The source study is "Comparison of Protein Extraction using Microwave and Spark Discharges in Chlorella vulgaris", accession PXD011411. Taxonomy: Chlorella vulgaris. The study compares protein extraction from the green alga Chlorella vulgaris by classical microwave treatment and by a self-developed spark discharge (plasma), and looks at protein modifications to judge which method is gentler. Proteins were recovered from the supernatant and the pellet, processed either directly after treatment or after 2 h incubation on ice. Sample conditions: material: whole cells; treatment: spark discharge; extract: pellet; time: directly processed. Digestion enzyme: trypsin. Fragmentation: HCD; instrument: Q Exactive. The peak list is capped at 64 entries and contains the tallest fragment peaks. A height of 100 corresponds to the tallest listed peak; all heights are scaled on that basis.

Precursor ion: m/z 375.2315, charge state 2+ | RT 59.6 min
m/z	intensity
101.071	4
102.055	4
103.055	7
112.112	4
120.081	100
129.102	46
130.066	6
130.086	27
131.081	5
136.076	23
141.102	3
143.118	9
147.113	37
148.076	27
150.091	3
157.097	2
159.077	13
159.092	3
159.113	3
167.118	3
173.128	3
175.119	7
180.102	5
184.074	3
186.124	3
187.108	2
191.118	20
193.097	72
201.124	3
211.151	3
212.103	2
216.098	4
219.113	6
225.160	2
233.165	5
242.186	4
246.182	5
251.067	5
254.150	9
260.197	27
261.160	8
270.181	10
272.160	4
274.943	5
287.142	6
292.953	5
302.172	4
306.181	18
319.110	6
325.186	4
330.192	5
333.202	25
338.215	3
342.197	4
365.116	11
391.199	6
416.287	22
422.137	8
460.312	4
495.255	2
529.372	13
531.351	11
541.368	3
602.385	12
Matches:
- FAASLLK 0.99
Error: +0.2 ppm
Matched intensity: 43%
Bonds covered: 5 of 6
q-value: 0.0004
Source protein: Uncharacterized protein (D9Q98_003175, A0A9D4TS88)
Protein positions: 495-501
Observed mass: 748.448 Da
Residues the ladder does not order: S4-L5
Annotated peaks: 120.081 -> immonium F | 129.102 -> y1-H2O+ | 130.086 -> y1-NH3+ | 147.113 -> y1+ | 191.118 -> a2+ | 219.113 -> b2+ | 242.186 -> y2-H2O+ | 254.150 -> int ASL-H2O | 260.197 -> y2+ | 272.160 -> int ASL | 460.312 -> y4+ | 531.351 -> y5+ | 602.385 -> y6+